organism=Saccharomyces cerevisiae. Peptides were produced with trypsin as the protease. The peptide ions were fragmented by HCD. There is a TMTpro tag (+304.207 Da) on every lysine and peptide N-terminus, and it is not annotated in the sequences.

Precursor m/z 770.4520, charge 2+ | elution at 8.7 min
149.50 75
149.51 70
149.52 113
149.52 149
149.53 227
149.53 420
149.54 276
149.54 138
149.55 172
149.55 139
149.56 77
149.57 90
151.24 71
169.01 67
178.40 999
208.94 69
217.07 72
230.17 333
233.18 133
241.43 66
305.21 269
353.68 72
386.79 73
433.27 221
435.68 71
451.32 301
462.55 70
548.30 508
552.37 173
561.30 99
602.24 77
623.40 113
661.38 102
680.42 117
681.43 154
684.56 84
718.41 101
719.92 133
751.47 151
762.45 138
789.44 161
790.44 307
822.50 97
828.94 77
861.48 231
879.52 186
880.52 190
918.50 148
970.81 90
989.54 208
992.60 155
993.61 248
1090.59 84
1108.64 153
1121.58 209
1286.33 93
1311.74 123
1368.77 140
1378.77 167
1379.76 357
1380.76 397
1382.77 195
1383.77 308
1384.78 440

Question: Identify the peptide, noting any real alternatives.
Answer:
#1 QDLGAAGATK (confident)

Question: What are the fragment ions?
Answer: 305.21 tag ion, 433.27 b(1), 451.32 y(1), 548.30 b(2), 552.37 y(2), 623.40 y(3), 661.38 b(3), 680.42 y(4), 718.41 b(4), 751.47 y(5), 789.44 b(5), 822.50 y(6), 879.52 y(7), 880.52 y(7) isotope, 992.60 y(8)

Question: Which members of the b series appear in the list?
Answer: b1, b2, b3, b4 and b5.

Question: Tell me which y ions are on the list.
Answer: y1, y2, y3, y4, y5, y6, y7 and y8.

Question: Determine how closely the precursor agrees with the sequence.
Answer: Theoretical m/z 770.4530; mass error -1.2 ppm.